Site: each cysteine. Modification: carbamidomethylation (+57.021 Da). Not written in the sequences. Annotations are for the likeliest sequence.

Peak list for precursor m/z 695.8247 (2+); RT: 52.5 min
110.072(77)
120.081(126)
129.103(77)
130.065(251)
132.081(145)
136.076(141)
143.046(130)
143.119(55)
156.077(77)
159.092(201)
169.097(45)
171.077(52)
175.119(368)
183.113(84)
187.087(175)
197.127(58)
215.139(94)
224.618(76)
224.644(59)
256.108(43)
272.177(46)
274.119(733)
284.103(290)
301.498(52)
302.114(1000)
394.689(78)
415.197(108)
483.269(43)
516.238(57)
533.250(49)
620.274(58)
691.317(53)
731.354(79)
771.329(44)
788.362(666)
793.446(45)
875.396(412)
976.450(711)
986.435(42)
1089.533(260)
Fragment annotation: 175.119 (y1 +R), 533.250 (y4 +GWD), 620.274 (y5 +S), 691.317 (y6 +A), 788.362 (y7 +P), 394.689 (y7++), 875.396 (y8 +S), 976.450 (y9 +T), 1089.533 (y10 +L), 302.114 (b2 +DW), 415.197 (b3 +L), 516.238 (b4 +T), 284.103 (b2-H2O), 274.119 (a2), 169.097 (int(PA)), 197.127 (int(LT-H2O)), 215.139 (int(LT)), 159.092 (immonium W)
Proposed peptide: DWLTSPASGWDR (confidence 99%)
Mods: none
Precursor mass error: +2.5 ppm
Matched intensity: 73%
Bonds covered: 8 of 11
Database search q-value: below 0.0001
Protein: Phosphoribosylaminoimidazole-succinocarboxamide synthase (purC, A0ABY6I7Y2)
Precursor neutral mass: 1389.635 Da

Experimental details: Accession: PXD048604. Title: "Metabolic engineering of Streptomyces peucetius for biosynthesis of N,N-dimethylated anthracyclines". The sample was prepared from Streptomyces peucetius subsp. caesius. Proteolysis was carried out with trypsin. MS instrument: Q Exactive HF | fragmentation: HCD.